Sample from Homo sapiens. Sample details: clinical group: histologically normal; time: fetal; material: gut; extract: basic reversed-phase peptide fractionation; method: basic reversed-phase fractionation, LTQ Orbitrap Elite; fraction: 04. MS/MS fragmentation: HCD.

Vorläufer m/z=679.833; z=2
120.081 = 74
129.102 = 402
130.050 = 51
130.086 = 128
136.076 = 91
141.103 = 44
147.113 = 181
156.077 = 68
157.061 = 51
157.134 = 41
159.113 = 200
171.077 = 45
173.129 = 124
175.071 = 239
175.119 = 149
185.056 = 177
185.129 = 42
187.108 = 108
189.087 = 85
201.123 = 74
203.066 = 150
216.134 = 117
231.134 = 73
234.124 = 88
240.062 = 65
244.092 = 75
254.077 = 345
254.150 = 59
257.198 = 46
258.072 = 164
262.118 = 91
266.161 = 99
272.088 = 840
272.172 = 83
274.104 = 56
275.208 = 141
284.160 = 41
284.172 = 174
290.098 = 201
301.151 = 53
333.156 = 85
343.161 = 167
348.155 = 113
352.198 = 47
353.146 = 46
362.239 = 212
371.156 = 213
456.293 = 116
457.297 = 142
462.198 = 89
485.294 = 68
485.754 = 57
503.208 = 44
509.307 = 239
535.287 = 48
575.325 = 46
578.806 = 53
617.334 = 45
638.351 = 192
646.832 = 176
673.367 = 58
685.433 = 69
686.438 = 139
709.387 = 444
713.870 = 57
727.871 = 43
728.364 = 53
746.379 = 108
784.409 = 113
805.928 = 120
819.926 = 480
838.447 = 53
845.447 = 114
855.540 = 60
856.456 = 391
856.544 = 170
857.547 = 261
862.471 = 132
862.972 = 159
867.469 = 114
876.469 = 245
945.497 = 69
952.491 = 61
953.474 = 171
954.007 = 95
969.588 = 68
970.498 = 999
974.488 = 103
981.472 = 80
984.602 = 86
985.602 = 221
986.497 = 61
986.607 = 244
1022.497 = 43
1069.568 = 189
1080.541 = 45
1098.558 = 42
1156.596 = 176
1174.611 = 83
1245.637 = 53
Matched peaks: 120.081: imm F, 129.102: y1-H2O, 130.086: y1-NH3, 147.113: y1, 159.113: int SV-CO, 175.071: a2, 185.056: b2-H2O, 187.108: int SV, 203.066: b2, 216.134: int SK, 234.124: int NF-CO, 257.198: y2-H2O, 262.118: int NF, 272.088: b3-H2O, 275.208: y2, 290.098: b3, 301.151: int SVN, 333.156: int NFA, 348.155: int FAE, 362.239: y3, 371.156: b4-H2O, 462.198: int NFAE, 485.754: y8 2+, 503.208: b5, 509.307: y4, 535.287: y9 2+, 578.806: y10 2+, 638.351: y5, 709.387: y6, 838.447: y7-H2O, 856.456: y7, 952.491: y8-H2O, 953.474: y8-NH3, 970.498: y8, 1069.568: y9, 1156.596: y10
Hits: {"DSSVNFAEFSKK": "very strong"}
Chemical formula: C60H91N15O21; Cleavages seen: 10 of 11; Protein: High mobility group protein B2 (HMGB2, P26583); Protein's organism: Homo sapiens